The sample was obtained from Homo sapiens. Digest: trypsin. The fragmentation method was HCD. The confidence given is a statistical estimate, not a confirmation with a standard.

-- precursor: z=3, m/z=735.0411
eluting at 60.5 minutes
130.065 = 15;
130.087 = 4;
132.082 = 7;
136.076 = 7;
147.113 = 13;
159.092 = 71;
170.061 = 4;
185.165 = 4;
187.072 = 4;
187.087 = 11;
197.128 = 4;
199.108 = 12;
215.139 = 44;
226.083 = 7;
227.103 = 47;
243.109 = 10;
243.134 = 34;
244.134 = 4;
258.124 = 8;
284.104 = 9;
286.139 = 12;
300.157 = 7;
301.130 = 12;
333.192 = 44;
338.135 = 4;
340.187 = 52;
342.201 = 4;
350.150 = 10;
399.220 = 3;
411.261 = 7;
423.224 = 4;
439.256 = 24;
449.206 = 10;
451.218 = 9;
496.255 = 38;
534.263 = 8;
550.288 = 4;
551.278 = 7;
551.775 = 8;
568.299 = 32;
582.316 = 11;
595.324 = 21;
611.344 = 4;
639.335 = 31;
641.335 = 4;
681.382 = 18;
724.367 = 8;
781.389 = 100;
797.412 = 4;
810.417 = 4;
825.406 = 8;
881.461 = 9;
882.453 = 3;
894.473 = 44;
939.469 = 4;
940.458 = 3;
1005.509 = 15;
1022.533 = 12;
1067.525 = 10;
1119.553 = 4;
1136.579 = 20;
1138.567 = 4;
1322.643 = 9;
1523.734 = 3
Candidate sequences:
#1 LEPELVEAWNQLGEVYWK (confidence 99%)
Monoisotopic mass: 2202.0997 Da
Precursor mass error: +0.8 ppm
Intensity explained: 83%
Protein match: Tetratricopeptide repeat protein 5 (TTC5, Q8N0Z6)
Residues: 98-115
Neutral mass: 2202.101 Da
Order not fixed by the main ion series: L1-E2, E4-L5, E7-A8
Interpreted peaks:
| m/z | ion |
|---|---|
| 147.113 | y1 |
| 333.192 | y2 |
| 496.255 | y3 |
| 595.324 | y4 |
| 724.367 | y5 |
| 781.389 | y6 |
| 894.473 | y7 |
| 1022.533 | y8 |
| 1136.579 | y9 |
| 1322.643 | y10 |
| 243.134 | b2 |
| 340.187 | b3 |
| 582.316 | b5 |
| 681.382 | b6 |
| 881.461 | b8 |
| 130.087 | y1-NH3 |
| 1005.509 | y8-NH3 |
| 1119.553 | y9-NH3 |
| 451.218 | b4-H2O |
| 215.139 | a2 |
| 187.072 | int GE |
| 199.108 | int EP-CO |
| 227.103 | int EP |
| 243.109 | int NQ |
| 258.124 | int AW |
| 286.139 | int GEV |
| 300.157 | int VEA |
| 301.130 | int WN |
| 342.201 | int ELV |
| 350.150 | int YW |
| 439.256 | int PELV |
| 449.206 | int GEVY |
| 568.299 | int PELVE |
| 639.335 | int PELVEA |
| 136.076 | imm(Y) |
| 159.092 | imm(W) |